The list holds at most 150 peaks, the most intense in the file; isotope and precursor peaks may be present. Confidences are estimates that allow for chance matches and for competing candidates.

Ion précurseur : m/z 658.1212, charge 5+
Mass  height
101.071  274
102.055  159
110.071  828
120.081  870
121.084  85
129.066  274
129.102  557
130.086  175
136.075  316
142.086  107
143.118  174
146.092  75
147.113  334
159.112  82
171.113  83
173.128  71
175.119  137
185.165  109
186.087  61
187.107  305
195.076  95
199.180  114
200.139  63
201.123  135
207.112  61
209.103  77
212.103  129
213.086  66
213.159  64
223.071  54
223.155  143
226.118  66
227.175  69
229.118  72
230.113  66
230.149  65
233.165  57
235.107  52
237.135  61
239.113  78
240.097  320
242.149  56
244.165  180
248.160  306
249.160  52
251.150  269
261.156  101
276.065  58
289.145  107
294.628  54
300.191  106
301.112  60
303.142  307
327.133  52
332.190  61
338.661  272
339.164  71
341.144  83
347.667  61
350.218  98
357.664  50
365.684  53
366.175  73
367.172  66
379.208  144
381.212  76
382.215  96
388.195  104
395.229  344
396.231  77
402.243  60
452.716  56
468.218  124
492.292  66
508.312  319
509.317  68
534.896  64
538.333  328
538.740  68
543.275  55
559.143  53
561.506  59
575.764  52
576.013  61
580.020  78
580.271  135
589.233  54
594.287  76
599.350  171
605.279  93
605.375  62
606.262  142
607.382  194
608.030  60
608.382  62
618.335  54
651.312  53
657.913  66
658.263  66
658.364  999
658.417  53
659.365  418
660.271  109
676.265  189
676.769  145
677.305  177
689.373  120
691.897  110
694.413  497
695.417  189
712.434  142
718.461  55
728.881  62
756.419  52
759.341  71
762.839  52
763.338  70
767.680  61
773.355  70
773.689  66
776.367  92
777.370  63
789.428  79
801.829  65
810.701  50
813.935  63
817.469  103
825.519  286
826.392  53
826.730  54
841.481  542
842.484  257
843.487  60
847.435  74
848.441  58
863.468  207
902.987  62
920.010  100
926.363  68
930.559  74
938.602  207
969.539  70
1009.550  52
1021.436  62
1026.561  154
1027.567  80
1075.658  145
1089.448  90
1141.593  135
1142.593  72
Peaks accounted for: 147.113 y1; 248.160 y2; 395.229 y3; 508.312 y4; 607.382 y5; 694.413 y6; 841.481 y7; 969.539 y8; 1026.561 y9; 1141.593 y10; 902.987 y15²⁺; 347.667 b6²⁺; 773.355 b20³⁺; 129.102 y1-H2O; 130.086 y1-NH3; 230.149 y2-H2O; 239.113 b2-H2O; 240.097 b2-NH3; 341.144 b3-NH3; 468.218 b4-H2O; 605.279 b5-H2O; 606.262 b5-NH3; 303.142 b5-H2O²⁺; 677.305 b6-NH3; 338.661 b6-H2O²⁺; 776.367 b7-NH3; 388.195 b7-H2O²⁺; 452.716 b8-H2O²⁺; 538.740 b10-H2O²⁺; 676.265 b12-H2O²⁺; 801.829 b14-NH3²⁺; 101.071 a1; 143.118 internal-AV-CO; 159.112 internal-SV-CO; 171.113 internal-AV; 185.165 internal-VL-CO; 186.087 internal-GQ; 187.107 internal-SV; 201.123 internal-VE-CO; 207.112 internal-FS-CO; 209.103 internal-HA; 212.103 internal-QT-H2O; 213.159 internal-VL; 223.155 internal-IH-CO; 229.118 internal-VE; 230.113 internal-QT; 235.107 internal-FS; 237.135 internal-HV; 251.150 internal-IH; 276.065 internal-DC[Carbamidomethyl]; 300.191 internal-LK[Carboxymethyl]; 301.112 internal-QDG; 350.218 internal-IHV; 366.175 internal-DIH; 367.172 internal-TQH; 543.275 internal-LK[Carboxymethyl]QD; 102.055 imm. E; 110.071 imm. H; 120.081 imm. F; 121.084 imm. F M+1; 339.164 b6-H2O²⁺ M+1; 396.231 y3 M+1; 509.317 y4 M+1; 608.382 y5 M+1; 676.769 b12-H2O²⁺ M+1; 695.417 y6 M+1; 773.689 b20³⁺ M+1; 777.370 b7-NH3 M+1; 842.484 y7 M+1; 843.487 y7 M+2; 1027.567 y9 M+1; 1142.593 y10 M+1
Possible peptides: {"QQTQHAVEGDC[Carbamidomethyl]DIHVLK[Carboxymethyl]QDGQFSVLFTK": 0.35}
Neutral mass: 3285.570 Da

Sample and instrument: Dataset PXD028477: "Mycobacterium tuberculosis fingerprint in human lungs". Species listed for the study: Homo sapiens and Mycobacterium tuberculosis H37Rv. Experimental condition: material: exhaled breath condensate; extract: total protein, trypsin digest. Digestion enzyme: trypsin. Data were collected on Q Exactive HF-X.